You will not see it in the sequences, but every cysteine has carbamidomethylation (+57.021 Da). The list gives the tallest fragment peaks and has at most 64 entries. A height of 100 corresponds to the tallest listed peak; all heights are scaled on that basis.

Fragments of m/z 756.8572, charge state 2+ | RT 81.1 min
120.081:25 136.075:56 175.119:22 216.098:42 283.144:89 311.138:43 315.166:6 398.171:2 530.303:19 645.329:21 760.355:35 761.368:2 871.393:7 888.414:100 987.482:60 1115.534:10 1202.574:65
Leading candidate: YFSQVQDDQQVR
Certainty: near certain, 99%
Modifications: none; Calculated mass: 1511.7005 Da; Precursor mass error: -0.4 ppm; Intensity explained: 100%; Bond coverage: 8 of 11; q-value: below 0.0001; Protein: UDP-N-acetylenolpyruvoylglucosamine reductase (murB, Q88LM5); Location: 25-36; Taxon: Pseudomonas putida; Stretches of unproven order: Y1-F2, Q9-V11
Matched peaks: 120.081 -> immonium F, 136.075 -> immonium Y, 175.119 -> y1, 216.098 -> int(SQ), 283.144 -> a2, 311.138 -> b2, 315.166 -> int(SQV), 398.171 -> b3, 530.303 -> y4, 645.329 -> y5, 760.355 -> y6, 871.393 -> y7-NH3, 888.414 -> y7, 987.482 -> y8, 1115.534 -> y9, 1202.574 -> y10

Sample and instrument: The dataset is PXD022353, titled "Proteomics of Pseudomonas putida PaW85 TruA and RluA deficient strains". Derived from Pseudomonas putida KT2440. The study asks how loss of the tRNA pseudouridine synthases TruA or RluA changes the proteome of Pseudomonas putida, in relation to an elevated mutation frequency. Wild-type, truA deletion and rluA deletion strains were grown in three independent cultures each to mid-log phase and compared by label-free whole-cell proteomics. Sample conditions: strain: PaW85 (KT2440 isogenic); material: whole cells; genotype: rluA deletion; medium: M9 glucose + casamino acids; time: mid-log phase. Protein cleavage by trypsin. The spectra were recorded on LTQ Orbitrap XL.